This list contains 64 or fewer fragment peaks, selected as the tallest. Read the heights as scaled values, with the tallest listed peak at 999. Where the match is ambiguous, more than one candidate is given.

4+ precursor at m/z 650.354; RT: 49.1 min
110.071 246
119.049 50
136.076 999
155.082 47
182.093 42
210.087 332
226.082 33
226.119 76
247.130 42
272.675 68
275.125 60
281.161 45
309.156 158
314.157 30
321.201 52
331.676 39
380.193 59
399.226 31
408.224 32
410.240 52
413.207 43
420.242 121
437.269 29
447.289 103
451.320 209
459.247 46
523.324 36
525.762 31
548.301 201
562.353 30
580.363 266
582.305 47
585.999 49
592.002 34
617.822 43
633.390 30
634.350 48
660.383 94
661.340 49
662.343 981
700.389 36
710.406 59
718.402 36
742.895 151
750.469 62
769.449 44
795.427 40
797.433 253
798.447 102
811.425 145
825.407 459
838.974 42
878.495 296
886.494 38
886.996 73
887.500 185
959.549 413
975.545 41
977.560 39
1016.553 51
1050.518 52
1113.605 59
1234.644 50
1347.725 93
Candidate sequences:
1. [TMTpro]-DQNYPGAIAIHHP[Oxidation]NVAEK[TMTpro] - 70%
Precursor neutral mass: 2597.387 Da
Fragment assignments:
| m/z | ion |
|---|---|
| 136.08 | Y immonium |
| 662.34 | b3 |
| 825.41 | b4 |
| 959.55 | y6-18 |
| 878.50 | y14-18^2 |
| 580.36 | y2 |
| 110.07 | H immonium |
| 451.32 | y1 |
| 548.30 | b2 |
| 887.50 | y14^2 |
| 742.90 | b11^2 |
| 811.43 | b12^2 |
| 420.24 | b1 |
| 1347.73 | b10 |
| 226.12 | internal-PGA |
| 750.47 | y4 |
| 275.13 | internal-HH |
| 410.24 | internal-PGAIA |
| 1050.52 | b7 |
| 1234.64 | b9 |
| 634.35 | a3 |
| 155.08 | internal-PG |
| 459.25 | internal-AIHH |
| 838.97 | y13^2 |
| 247.13 | internal-HH-28 |
| 977.56 | y6 |
| 523.32 | internal-PGAIAI |
| 718.40 | y10^2 |
| 592.00 | y14^3 |
| 562.35 | y2-18 |
| 633.39 | y3-18 |

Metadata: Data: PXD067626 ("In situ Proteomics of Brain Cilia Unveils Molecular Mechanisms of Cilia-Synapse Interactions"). Species of origin: Mus musculus. The sample: extract: streptavidin-enriched biotinylated proteins. Peptides were produced with trypsin as the protease. The peptide ions were fragmented by HCD.